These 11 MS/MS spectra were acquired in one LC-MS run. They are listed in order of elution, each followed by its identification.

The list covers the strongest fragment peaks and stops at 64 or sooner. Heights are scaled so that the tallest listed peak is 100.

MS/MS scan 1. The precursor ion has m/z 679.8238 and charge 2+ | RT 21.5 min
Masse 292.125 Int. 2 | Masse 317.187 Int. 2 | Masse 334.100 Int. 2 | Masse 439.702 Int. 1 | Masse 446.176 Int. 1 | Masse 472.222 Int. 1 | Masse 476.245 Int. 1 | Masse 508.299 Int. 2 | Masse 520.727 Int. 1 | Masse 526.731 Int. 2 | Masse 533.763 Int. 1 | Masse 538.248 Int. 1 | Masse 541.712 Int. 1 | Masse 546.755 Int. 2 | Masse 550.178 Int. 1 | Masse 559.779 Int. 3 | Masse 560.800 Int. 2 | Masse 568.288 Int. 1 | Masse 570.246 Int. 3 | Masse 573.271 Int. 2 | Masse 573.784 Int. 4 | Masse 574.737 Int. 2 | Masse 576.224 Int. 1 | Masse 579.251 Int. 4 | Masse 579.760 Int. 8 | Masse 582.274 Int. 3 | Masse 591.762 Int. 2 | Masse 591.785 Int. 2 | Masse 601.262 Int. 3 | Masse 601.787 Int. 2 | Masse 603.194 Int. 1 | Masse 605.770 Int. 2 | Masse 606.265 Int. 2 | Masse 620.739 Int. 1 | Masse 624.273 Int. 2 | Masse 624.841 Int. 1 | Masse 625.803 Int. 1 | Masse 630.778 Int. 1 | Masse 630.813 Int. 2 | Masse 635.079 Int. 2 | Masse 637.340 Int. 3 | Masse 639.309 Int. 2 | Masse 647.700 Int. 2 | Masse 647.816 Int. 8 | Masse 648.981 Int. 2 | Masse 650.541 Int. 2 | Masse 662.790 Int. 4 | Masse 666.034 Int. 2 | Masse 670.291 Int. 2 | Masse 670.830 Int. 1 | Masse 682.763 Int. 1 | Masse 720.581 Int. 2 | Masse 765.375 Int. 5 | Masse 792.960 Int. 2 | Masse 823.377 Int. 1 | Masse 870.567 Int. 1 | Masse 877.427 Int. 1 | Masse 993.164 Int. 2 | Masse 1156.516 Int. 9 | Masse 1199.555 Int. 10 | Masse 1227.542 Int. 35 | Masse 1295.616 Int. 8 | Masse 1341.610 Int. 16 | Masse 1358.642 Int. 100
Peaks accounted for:
m/z 317.19: y3 +NAL
m/z 508.30: b4
m/z 637.34: b5 +E
m/z 1156.52: b9
m/z 1227.54: b10 +A
m/z 576.22: y5-NH3
m/z 877.43: b7-H2O
m/z 439.70: b7-NH3^2
m/z 570.25: b9-NH3^2
m/z 605.77: b10-NH3^2
m/z 1199.56: a10
m/z 670.83: precursor-H2O^2
m/z 1358.64: precursor
Candidate peptides: {"KKNHEEEM[+15.9949]NAL": "strong"}
Formula: C55H91N17O21S
Cleavages seen: 5 of 10

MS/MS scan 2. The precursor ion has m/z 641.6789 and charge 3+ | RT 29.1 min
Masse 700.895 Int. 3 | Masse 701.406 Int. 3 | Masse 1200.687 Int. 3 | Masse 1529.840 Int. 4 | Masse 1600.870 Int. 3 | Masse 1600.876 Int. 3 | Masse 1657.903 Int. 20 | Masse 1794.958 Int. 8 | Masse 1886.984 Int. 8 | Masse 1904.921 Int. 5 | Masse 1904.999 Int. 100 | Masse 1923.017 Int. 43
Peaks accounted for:
m/z 1200.69: y12
m/z 700.90: y14^2 +TV
m/z 1529.84: y15 +E
m/z 1600.88: y16 +A
m/z 1657.90: y17 +G
m/z 1794.96: y18 +H
m/z 1923.02: precursor
Candidate peptides: {"QHGAETVGNRGGLVRTASL": "strong"}
Formula: C79H135N29O27
Cleavages seen: 6 of 18

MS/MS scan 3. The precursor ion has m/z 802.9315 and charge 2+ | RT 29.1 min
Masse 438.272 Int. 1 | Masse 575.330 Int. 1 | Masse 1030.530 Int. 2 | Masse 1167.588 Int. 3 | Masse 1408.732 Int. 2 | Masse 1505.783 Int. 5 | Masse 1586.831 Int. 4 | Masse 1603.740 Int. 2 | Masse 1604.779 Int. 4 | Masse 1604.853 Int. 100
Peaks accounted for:
m/z 1030.53: y11
m/z 1167.59: y12 +H
m/z 1408.73: y14 +LQ
m/z 1505.78: y15 +P
m/z 438.27: b4
m/z 575.33: b5 +H
m/z 1604.85: precursor
Candidate peptides: {"VPLQHGAETVGNRGGL": "strong"}
Formula: C68H113N23O22
Cleavages seen: 4 of 15

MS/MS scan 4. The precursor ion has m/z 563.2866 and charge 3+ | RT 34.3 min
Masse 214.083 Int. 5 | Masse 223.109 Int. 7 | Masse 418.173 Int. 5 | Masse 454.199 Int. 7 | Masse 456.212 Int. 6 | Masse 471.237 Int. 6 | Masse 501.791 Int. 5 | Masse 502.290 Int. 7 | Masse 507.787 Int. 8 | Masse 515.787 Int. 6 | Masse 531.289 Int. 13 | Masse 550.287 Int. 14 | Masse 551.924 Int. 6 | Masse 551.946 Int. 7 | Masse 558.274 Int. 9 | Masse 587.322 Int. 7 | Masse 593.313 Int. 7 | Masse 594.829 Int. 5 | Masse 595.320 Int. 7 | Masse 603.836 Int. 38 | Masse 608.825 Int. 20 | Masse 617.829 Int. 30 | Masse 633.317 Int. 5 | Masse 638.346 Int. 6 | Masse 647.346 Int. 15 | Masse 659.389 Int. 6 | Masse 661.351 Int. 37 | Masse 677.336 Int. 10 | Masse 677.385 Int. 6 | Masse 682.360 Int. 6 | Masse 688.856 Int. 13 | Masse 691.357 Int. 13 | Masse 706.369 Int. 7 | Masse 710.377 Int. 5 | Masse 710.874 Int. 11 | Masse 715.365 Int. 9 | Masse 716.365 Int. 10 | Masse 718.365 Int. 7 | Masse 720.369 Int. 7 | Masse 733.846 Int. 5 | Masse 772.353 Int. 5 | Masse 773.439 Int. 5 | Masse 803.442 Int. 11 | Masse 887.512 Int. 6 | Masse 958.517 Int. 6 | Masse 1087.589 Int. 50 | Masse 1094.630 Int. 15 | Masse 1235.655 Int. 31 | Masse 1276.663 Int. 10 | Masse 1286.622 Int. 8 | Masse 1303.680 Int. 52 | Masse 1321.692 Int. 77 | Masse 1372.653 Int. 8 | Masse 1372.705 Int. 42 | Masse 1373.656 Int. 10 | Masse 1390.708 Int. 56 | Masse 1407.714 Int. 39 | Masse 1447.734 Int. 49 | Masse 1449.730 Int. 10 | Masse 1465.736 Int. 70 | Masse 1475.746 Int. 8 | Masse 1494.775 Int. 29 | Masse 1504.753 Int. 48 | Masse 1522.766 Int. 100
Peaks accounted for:
m/z 223.11: y2 +GF
m/z 454.20: y5 +SSG
m/z 531.29: b5
m/z 659.39: b6 +K
m/z 803.44: b8 +GS
m/z 515.79: b11^2 +LGG
m/z 1087.59: b12 +G
m/z 617.83: b13^2 +F
m/z 1321.69: b14 +S
m/z 661.35: b14^2
m/z 1465.74: b16 +SG
m/z 1522.77: b17 +G
m/z 608.83: b13-H2O^2
m/z 1303.68: b14-H2O
m/z 1390.71: b15-H2O
m/z 1447.73: b16-H2O
m/z 1504.75: b17-H2O
m/z 1494.78: a17
Candidate peptides: {"RISSSKGSLGGGFSSGGF": "very strong"}
Formula: C72H114N22O25
Cleavages seen: 9 of 17
Source protein: Keratin, type I cytoskeletal 10 (KRT10, P13645)
Taxon: Homo sapiens

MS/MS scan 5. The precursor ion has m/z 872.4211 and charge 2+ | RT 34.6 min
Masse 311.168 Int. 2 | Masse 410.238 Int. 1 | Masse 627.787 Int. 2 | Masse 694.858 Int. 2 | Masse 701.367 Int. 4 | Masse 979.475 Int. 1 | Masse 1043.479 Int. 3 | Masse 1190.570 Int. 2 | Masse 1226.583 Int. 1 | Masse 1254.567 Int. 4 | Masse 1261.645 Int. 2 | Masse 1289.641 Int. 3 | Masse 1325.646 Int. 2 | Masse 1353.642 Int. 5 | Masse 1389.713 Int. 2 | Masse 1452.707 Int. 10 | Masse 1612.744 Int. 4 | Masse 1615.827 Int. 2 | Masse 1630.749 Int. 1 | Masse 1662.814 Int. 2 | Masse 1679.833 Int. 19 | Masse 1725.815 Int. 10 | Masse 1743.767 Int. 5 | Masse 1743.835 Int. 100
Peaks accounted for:
m/z 701.37: y6
m/z 1043.48: b8
m/z 1254.57: b10 +PN
m/z 627.79: b10^2
m/z 1353.64: b11 +V
m/z 1452.71: b12 +V
m/z 1612.74: b13 +C[+57.0215]
m/z 979.48: b8-CH4SO
m/z 1190.57: b10-CH4SO
m/z 1289.64: b11-CH4SO
m/z 1226.58: a10
m/z 1325.65: a11
m/z 1743.84: precursor
Candidate peptides: {"QLM[+15.9949]RVM[+15.9949]DHPNVVC[+57.0215]L": "strong"}
Formula: C72H122N22O22S3
Cleavages seen: 5 of 13

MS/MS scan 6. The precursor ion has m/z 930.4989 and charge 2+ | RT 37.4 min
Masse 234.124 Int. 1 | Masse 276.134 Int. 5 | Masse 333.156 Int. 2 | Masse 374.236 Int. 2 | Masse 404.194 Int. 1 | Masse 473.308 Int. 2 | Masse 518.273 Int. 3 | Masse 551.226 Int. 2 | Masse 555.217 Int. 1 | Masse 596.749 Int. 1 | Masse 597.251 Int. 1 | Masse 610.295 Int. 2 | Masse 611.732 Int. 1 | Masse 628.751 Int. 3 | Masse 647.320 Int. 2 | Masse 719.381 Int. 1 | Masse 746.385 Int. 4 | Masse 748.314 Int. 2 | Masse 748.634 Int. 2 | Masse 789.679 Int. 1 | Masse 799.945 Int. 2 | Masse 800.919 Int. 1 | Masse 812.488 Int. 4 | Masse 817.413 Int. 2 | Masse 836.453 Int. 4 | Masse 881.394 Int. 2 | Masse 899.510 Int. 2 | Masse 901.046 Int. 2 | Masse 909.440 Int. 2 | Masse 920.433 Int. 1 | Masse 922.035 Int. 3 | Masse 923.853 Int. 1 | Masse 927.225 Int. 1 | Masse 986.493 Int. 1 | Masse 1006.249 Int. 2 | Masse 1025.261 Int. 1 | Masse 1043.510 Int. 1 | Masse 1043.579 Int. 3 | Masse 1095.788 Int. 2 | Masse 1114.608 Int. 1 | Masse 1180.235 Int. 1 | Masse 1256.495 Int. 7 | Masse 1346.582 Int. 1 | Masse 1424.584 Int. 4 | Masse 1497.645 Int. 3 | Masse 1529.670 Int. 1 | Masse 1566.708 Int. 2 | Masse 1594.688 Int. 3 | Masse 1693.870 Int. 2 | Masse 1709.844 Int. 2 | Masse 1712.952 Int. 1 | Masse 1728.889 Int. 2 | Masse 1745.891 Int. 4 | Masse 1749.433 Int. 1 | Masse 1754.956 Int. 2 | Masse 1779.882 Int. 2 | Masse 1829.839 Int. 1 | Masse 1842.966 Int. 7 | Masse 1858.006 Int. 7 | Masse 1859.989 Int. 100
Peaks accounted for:
m/z 374.24: y3 +NKL
m/z 473.31: y4 +V
m/z 812.49: y7 +PEL
m/z 899.51: y8 +S
m/z 1043.58: y10 +GS
m/z 1114.61: y11 +A
m/z 799.95: y15^2
m/z 518.27: b4
m/z 647.32: b5 +E
m/z 746.39: b6 +V
m/z 817.41: b7 +A
m/z 1728.89: b16
m/z 234.12: a2
m/z 1859.99: precursor
Candidate peptides: {"NFKQEVAGSSPELVNKL": "strong"}
Formula: C82H134N22O27
Cleavages seen: 10 of 16

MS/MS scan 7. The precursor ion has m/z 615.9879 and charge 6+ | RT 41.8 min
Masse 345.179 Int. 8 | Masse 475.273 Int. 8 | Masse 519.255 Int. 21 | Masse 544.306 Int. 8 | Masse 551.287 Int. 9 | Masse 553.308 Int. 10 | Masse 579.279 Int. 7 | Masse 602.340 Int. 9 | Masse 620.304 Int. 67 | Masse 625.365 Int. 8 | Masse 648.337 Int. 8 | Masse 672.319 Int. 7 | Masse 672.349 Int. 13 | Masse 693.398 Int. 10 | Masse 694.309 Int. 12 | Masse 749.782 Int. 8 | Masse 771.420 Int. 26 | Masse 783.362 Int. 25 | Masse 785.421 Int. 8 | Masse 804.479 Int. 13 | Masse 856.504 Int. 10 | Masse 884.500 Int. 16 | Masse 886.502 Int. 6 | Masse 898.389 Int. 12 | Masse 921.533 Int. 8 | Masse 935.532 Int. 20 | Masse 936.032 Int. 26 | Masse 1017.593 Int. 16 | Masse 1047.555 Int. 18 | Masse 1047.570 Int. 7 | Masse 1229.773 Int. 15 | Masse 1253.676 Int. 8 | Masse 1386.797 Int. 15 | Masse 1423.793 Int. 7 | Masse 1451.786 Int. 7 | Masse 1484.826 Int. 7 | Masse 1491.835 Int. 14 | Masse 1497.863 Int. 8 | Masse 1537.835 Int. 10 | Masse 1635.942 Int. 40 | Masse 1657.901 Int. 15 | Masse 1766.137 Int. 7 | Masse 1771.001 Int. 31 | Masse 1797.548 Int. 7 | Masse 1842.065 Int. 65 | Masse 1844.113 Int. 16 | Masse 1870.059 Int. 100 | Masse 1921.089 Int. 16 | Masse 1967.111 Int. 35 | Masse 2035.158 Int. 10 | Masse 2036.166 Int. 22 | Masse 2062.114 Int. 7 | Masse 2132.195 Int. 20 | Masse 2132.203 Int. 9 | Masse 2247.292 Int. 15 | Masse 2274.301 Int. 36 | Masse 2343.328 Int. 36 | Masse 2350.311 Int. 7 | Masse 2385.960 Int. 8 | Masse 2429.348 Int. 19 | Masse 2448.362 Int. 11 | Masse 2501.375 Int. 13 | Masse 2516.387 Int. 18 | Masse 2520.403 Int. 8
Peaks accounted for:
m/z 519.26: y4
m/z 620.30: y5 +T
m/z 783.36: y6 +Y
m/z 898.39: y7 +D
m/z 672.35: b6
m/z 771.42: b7 +V
m/z 884.50: b8 +I
m/z 1047.57: b9 +Y
m/z 693.40: b12^2 +PKL
m/z 1635.94: b14 +IH
m/z 1870.06: b16 +PH
m/z 935.53: b16^2
m/z 1967.11: b17 +P
m/z 2274.30: b20 +PPI
m/z 2448.36: b22 +SS
m/z 2343.33: b21-H2O
m/z 856.50: a8
m/z 1842.07: a16
m/z 345.18: int TDK
m/z 936.03: b16^2 isotope
Candidate peptides: {"VIGRDMVIYPKLIHPHPPPISSSEEDYTDKAW": "strong"}
Formula: C169H256N42O49S
Cleavages seen: 14 of 31

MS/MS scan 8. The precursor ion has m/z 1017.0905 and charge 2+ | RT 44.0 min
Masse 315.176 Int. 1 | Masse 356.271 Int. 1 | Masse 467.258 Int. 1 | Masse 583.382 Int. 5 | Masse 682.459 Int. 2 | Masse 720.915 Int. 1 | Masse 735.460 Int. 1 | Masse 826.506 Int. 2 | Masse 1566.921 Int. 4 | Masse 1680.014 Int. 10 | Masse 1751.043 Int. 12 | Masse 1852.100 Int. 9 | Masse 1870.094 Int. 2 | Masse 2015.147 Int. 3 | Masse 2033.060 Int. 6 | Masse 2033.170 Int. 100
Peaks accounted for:
m/z 467.26: y4
m/z 583.38: b5
m/z 682.46: b6 +V
m/z 1566.92: b13
m/z 1680.01: b14 +I
m/z 1751.04: b15 +A
m/z 1852.10: b16 +T
m/z 2033.17: precursor
Candidate peptides: {"KILLDVKTRLEQEIATY": "strong"}
Formula: C92H157N23O28
Cleavages seen: 6 of 16

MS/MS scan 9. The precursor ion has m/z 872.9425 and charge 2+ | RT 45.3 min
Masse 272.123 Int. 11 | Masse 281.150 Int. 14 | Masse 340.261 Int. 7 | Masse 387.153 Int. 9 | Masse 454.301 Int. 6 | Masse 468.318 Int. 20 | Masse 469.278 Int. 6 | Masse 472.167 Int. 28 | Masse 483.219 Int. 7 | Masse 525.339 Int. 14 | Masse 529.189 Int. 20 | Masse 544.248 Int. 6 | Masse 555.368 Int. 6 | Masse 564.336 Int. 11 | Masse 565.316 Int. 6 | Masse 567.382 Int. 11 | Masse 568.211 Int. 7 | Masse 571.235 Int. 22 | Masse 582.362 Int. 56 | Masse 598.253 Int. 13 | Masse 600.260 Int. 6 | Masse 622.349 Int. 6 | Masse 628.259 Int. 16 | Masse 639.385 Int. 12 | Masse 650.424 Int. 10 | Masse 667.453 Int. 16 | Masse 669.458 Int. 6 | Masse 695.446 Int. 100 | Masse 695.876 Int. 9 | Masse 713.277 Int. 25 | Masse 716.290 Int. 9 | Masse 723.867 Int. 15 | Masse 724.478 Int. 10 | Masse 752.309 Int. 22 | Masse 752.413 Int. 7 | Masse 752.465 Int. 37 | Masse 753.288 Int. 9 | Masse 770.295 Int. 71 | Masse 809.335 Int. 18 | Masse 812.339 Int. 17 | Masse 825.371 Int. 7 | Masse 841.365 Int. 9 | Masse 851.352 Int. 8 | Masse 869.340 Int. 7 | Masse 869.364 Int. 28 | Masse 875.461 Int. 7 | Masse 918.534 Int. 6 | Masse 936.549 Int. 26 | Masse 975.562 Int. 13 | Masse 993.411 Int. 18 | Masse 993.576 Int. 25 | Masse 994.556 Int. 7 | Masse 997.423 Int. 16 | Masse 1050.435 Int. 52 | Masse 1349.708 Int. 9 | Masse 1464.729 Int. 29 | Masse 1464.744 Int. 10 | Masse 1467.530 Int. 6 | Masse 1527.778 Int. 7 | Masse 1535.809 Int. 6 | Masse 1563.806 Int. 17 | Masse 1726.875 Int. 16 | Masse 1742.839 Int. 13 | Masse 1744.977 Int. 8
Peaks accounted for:
m/z 281.15: y2 +VY
m/z 752.31: y7
m/z 809.34: y8 +G
m/z 993.41: y10 +PS
m/z 1050.44: y11 +G
m/z 340.26: b3 +ILI
m/z 468.32: b4 +Q
m/z 525.34: b5 +G
m/z 582.36: b6 +G
m/z 695.45: b7 +I
m/z 752.47: b8 +G
m/z 936.55: b10 +PS
m/z 993.58: b11 +G
m/z 1349.71: b15
m/z 1464.73: b16 +D
m/z 1563.81: b17 +V
m/z 918.53: b10-H2O
m/z 975.56: b11-H2O
m/z 667.45: a7
m/z 1535.81: a17
m/z 272.12: int GDV
m/z 387.15: int DGDV
m/z 472.17: int PSDGD
m/z 571.24: int PSDGDV
Candidate peptides: {"ILIQGGIGPSGPSDGDVY": "very strong"}
Formula: C77H121N19O27
Cleavages seen: 11 of 17

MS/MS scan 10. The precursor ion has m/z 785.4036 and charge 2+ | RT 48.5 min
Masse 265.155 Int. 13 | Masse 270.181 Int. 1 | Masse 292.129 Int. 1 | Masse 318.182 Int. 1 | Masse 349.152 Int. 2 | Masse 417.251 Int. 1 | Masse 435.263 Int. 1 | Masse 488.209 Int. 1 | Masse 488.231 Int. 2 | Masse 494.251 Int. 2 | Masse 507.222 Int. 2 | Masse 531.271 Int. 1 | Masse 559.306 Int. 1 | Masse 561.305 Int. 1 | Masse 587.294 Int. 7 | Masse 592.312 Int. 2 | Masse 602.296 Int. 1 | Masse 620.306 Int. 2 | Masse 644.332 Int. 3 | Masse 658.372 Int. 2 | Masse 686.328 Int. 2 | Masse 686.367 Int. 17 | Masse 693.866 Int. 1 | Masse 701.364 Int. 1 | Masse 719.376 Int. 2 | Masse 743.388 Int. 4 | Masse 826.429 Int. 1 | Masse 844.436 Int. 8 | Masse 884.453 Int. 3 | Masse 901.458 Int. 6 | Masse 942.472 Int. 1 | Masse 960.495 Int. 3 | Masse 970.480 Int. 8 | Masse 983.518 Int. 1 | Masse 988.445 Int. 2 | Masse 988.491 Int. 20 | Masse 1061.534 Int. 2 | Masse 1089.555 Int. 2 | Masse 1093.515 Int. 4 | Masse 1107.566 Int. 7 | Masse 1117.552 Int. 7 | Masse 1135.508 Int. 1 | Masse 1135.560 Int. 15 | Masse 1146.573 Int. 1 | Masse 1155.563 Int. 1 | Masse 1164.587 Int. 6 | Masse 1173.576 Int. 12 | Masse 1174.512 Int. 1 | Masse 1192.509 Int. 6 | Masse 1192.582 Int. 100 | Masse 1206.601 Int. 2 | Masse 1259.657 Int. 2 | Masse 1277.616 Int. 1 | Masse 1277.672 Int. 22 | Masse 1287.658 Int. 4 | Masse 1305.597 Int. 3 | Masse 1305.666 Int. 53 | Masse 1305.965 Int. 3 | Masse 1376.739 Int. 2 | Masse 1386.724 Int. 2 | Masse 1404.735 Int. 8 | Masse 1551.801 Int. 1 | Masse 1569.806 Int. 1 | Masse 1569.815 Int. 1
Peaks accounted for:
m/z 265.16: y2 +VF
m/z 435.26: y4 +GI
m/z 884.45: y9
m/z 983.52: y10 +V
m/z 488.23: b4
m/z 587.29: b5 +V
m/z 686.37: b6 +V
m/z 743.39: b7 +G
m/z 844.44: b8 +T
m/z 901.46: b9 +G
m/z 988.49: b10 +S
m/z 1135.56: b11 +F
m/z 1192.58: b12 +G
m/z 1305.67: b13 +I
m/z 1404.74: b14 +V
m/z 417.25: y4-H2O
m/z 826.43: b8-H2O
m/z 970.48: b10-H2O
m/z 1117.55: b11-H2O
m/z 1287.66: b13-H2O
m/z 644.33: b13-H2O^2
m/z 1386.72: b14-H2O
m/z 693.87: b14-H2O^2
m/z 559.31: a5
m/z 658.37: a6
m/z 960.50: a10
m/z 1107.57: a11
m/z 1164.59: a12
m/z 1277.67: a13
m/z 1376.74: a14
m/z 1569.82: precursor
m/z 270.18: int GIV
m/z 292.13: int GSF
m/z 318.18: int FGI
m/z 349.15: int GSFG
Candidate peptides: {"MAERVVGTGSFGIVF": "strong"}
Formula: C71H112N18O20S
Cleavages seen: 11 of 14

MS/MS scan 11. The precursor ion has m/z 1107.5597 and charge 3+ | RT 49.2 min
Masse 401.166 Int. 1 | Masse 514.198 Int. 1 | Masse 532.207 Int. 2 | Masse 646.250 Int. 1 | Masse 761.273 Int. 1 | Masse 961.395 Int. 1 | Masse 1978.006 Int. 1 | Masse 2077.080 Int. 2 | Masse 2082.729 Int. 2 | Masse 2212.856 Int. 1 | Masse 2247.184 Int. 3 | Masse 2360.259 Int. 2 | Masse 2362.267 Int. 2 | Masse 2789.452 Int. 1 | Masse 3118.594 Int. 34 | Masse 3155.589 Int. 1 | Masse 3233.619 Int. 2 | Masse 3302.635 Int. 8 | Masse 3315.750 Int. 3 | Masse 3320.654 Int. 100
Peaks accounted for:
m/z 1978.01: y19
m/z 2077.08: y20 +V
m/z 2247.18: y22 +GI
m/z 2360.26: y23 +L
m/z 2789.45: y27
m/z 3118.59: y30 +PTM
m/z 3233.62: y31 +D
m/z 401.17: b4
m/z 532.21: b5 +M
m/z 646.25: b6 +N
m/z 761.27: b7 +D
m/z 961.40: b9 +TV
m/z 3155.59: b31
m/z 514.20: b5-H2O
m/z 3320.65: precursor
Candidate peptides: {"SDPTMNDTVLGIVDNARGEGVVSFGPDIVKAF": "strong"}
Formula: C145H230N38O49S
Cleavages seen: 11 of 31

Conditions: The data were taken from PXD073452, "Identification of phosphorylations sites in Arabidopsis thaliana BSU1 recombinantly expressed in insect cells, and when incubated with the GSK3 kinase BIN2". The sample comes from Arabidopsis thaliana. The study maps in vitro phosphorylation sites of the Arabidopsis phosphatase BSU1 (Kelch domain, phosphatase domain and full-length protein) expressed in baculovirus-infected insect cells. The proteins were analysed alone (control) or after incubation with the GSK3 kinase BIN2 expressed in E. coli, with ATP and MgCl2. Enzyme: chymotrypsin.